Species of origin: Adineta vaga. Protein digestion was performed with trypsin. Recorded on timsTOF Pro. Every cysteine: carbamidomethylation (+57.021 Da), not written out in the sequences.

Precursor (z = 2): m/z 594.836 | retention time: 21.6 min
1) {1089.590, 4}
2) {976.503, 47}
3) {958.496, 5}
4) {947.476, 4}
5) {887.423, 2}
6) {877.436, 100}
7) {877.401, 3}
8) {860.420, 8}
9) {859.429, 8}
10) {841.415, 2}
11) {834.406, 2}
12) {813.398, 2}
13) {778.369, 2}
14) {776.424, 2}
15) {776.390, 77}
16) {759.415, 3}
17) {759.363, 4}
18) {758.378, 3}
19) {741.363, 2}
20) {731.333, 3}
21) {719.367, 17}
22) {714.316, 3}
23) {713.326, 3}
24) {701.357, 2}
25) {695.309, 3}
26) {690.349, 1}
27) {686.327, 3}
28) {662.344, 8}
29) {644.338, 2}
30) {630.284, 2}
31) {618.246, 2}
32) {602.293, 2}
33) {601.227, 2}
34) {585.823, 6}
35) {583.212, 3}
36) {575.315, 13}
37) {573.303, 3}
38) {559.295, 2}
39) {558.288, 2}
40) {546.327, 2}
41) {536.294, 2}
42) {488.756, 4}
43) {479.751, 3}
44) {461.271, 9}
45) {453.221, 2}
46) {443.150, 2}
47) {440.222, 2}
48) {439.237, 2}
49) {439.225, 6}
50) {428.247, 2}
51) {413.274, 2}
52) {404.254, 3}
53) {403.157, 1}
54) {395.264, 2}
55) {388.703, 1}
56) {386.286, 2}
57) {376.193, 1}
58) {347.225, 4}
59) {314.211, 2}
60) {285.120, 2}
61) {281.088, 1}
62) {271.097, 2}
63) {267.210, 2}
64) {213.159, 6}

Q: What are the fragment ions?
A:
m/z 662.34: y6
m/z 719.37: y7 +G
m/z 776.39: y8 +G
m/z 388.70: y8^2
m/z 877.44: y9 +T
m/z 439.23: y9^2
m/z 976.50: y10 +V
m/z 488.76: y10^2
m/z 1089.59: y11 +L
m/z 213.16: b2 +VL
m/z 413.27: b4 +VT
m/z 644.34: y6-H2O
m/z 701.36: y7-H2O
m/z 758.38: y8-H2O
m/z 759.36: y8-NH3
m/z 859.43: y9-H2O
m/z 958.50: y10-H2O
m/z 479.75: y10-H2O^2
m/z 536.29: y11-H2O^2
m/z 395.26: b4-H2O
m/z 585.82: precursor-H2O^2

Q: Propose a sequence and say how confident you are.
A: VLVTGGVSNNTK
Confidence: 0.90
Next best: VLVTGGSVNNTK (0.05)
The order of two neighbouring residues is in doubt.

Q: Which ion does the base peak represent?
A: mz=877.436; ion=y9; description=the last 9 residues (TGGVSNNTK), charge 1+